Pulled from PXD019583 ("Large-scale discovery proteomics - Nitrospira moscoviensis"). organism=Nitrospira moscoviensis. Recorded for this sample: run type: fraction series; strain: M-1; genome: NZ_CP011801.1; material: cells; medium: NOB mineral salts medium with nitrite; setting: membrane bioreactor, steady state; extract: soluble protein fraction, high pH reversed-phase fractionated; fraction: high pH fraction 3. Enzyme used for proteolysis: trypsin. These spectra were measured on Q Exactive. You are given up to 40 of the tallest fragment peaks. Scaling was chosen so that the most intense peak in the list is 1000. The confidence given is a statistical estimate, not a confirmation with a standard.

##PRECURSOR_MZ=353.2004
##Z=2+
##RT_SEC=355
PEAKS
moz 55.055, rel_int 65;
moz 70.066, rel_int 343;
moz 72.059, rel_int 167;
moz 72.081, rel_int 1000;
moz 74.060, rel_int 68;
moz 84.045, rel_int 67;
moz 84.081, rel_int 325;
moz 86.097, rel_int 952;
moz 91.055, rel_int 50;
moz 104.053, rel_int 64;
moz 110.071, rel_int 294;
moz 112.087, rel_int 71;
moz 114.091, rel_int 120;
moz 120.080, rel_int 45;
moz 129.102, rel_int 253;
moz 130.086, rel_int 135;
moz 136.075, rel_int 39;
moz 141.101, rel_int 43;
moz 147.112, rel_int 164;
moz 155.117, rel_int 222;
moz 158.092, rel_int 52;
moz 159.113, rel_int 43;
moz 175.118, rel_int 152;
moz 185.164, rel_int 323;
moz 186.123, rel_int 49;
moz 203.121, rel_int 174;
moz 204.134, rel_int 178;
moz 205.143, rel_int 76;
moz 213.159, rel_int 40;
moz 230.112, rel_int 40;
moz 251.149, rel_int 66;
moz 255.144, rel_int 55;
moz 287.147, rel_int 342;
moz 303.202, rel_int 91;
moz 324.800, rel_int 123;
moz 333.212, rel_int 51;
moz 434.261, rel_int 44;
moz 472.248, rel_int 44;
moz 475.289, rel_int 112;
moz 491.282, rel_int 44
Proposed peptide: VMAASVK, probability 80%
Labelled peaks: y1 +K 147.112, y3 +SV 333.212, y5 +AA 475.289, y1-H2O 129.102, y1-NH3 130.086, a2 203.121, int(AAS) 230.112, imm V 72.081, imm K-NH3 84.081, imm M 104.053